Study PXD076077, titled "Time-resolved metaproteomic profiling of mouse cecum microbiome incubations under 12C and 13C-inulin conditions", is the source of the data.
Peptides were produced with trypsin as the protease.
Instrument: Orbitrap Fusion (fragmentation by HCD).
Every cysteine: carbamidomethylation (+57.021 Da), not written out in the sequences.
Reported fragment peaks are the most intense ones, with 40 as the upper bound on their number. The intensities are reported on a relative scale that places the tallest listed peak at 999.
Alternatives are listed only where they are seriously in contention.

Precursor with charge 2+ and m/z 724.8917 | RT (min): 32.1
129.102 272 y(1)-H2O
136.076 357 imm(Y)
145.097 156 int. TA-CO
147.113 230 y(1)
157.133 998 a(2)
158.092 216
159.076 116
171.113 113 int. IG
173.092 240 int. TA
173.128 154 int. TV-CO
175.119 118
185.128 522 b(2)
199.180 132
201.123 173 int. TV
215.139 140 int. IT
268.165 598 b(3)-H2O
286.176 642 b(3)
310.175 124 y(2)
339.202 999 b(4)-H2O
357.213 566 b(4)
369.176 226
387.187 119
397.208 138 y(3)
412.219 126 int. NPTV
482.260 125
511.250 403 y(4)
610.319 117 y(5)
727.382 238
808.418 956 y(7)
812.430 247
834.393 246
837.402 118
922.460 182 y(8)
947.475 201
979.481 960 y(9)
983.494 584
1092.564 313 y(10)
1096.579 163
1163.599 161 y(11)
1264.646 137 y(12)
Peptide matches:
* AITAIGNPTVNSYK, probability 99%
Mods: none | Chemical formula: C64H105N17O21 | Intensity explained: 77% | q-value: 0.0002 | Precursor neutral mass: 1447.769 Da | Residues the ladder does not order: A1-I2, P8-T9